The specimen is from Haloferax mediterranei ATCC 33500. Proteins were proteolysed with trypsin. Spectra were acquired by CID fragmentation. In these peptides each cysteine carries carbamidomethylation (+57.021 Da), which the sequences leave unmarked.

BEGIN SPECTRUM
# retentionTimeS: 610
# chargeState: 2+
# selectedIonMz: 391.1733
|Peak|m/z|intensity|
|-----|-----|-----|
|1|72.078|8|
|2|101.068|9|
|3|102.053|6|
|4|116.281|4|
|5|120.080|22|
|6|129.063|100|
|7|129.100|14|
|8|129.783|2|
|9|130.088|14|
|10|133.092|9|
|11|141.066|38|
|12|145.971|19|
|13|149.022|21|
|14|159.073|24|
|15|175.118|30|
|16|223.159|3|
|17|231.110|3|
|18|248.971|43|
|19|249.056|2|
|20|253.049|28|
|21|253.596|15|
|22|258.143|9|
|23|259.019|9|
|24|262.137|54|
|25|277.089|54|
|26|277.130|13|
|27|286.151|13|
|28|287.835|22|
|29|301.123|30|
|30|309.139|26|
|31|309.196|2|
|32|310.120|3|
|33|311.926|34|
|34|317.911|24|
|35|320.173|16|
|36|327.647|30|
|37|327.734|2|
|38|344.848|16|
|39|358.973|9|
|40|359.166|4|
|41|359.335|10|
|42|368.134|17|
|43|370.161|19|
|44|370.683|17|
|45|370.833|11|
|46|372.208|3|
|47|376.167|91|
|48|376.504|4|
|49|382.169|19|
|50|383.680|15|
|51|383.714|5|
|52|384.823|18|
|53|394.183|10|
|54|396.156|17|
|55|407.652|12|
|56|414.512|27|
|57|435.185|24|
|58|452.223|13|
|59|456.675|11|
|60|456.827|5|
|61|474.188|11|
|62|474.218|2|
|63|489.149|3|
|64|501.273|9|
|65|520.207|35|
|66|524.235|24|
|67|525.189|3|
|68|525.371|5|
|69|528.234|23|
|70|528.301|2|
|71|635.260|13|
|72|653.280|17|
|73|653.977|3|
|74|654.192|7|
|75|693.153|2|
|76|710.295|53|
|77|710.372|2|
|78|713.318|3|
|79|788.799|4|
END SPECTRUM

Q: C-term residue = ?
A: It is lysine (K).

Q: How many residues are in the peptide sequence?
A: Residue count: 7.

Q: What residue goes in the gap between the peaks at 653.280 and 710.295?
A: The gap comes to 57.015. The residue that fits is glycine (G), residue mass 57.021.

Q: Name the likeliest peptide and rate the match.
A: AGEFDDK
Posterior probability: 0.85
Alternative assignments: anything else (confidence 0.15)

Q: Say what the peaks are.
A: 262.137 y2 +DK, 524.235 y4 +FD, 653.280 y5 +E, 710.295 y6 +G, 129.063 b2 +AG, 520.207 b5 +EFD, 130.088 y1-NH3, 635.260 y5-H2O, 382.169 parent-H2O²⁺, 120.080 immonium F

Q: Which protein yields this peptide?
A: A-type ATP synthase subunit C (atpC, I3R1C9), residues 128 to 134.

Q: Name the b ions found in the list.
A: b2 and b5.

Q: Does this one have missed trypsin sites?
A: None.